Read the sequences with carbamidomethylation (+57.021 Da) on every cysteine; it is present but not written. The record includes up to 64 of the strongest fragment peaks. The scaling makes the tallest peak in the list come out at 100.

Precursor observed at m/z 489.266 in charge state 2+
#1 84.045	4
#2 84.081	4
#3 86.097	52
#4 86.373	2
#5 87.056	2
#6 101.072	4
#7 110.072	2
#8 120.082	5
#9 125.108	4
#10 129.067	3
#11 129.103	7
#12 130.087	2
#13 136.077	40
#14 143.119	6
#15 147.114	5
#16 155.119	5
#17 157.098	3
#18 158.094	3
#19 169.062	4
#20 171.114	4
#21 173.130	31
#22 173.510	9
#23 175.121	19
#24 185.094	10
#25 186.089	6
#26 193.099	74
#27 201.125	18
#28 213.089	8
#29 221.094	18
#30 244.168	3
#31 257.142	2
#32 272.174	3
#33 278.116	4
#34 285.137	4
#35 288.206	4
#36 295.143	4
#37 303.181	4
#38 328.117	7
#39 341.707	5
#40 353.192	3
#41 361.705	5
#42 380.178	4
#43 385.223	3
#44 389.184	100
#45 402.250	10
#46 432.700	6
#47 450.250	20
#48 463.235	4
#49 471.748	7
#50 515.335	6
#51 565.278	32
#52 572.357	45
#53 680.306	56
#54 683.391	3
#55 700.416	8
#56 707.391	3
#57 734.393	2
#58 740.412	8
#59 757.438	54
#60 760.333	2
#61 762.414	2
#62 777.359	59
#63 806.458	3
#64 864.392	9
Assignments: 175.12 y1+ | 288.21 y2+ | 402.25 y3+ | 515.34 y4+ | 572.36 y5+ | 700.42 y6+ | 757.44 y7+ | 221.09 b2+ | 278.12 b3+ | 158.09 y1-NH3+ | 385.22 y3-NH3+ | 683.39 y6-NH3+ | 740.41 y7-NH3+ | 193.10 a2+ | 143.12 internal GL-CO | 171.11 internal GL | 186.09 internal GQ | 84.05 imm. Q-NH3 | 86.10 imm. L/I | 87.06 imm. N | 101.07 imm. Q | 136.08 imm. Y
Best hit: GYGQGLNLR
Match confidence: 99%
Could also be: n/a
PTMs: none | Theoretical neutral mass: 976.5090 Da | Intensity explained: 44% | Bond coverage: 7 of 8 | From protein: Ketol-acid reductoisomerase, mitochondrial (ILV5, P06168) | Species: Saccharomyces cerevisiae | Precursor neutral mass: 976.517 Da | Peptide ends: one end was not made by the enzyme

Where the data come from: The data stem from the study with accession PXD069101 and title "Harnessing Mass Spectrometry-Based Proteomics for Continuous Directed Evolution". Taxon: Saccharomyces cerevisiae. Sample conditions: method: nano C18 LC, Orbitrap Fusion DDA, label-free. Digest: trypsin. Fragment ions were generated by HCD.